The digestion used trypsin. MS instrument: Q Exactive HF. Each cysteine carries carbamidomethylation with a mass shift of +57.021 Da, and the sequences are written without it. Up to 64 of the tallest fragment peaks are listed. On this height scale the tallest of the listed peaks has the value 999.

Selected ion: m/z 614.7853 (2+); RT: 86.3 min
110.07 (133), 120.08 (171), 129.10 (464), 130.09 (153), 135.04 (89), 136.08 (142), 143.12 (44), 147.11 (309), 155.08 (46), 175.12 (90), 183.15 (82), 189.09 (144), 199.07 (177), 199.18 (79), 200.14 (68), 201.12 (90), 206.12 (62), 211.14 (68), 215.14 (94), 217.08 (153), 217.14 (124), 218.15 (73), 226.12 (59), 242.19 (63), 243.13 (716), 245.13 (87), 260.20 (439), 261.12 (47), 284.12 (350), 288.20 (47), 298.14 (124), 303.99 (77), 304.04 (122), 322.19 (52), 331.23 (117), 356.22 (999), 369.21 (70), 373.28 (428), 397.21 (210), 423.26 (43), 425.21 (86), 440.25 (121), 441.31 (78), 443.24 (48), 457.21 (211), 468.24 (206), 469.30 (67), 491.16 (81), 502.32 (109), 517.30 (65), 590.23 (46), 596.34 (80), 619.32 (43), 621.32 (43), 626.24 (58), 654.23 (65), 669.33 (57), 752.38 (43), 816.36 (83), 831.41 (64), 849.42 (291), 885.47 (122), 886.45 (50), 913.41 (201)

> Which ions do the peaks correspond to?
* 147.11 = y1 +K
* 260.20 = y2 +L
* 423.26 = y3 +Y
* 669.33 = y5 +MD
* 816.36 = y6 +M[+15.9949]
* 913.41 = y7 +P
* 457.21 = y7²⁺
* 217.08 = b2 +DT
* 129.10 = y1-H2O
* 130.09 = y1-NH3
* 242.19 = y2-H2O
* 849.42 = y7-CH4SO
* 425.21 = y7-CH4SO²⁺
* 199.07 = b2-H2O
* 298.14 = b3-H2O
* 189.09 = a2
* 491.16 = int. PM[+15.9949]MD
* 136.08 = Y immonium

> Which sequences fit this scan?
DTVPM[+15.9949]MDYLK, high, 90%; else DTVPMM[+15.9949]DYLK, very low, 10%
The fragments leave the site open.

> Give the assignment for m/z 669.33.
The identity of the m/z 669.33 peak is y5: the last 5 residues (MDYLK), charge 1+.

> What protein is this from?
DUF6815 domain-containing protein (HCBAA847_0066, A0AAI8MKN8), residues 25 to 34 (shared; other genes: 1).

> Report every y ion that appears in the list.
y1, y2, y3, y5, y6 and y7.

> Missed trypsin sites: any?
None present.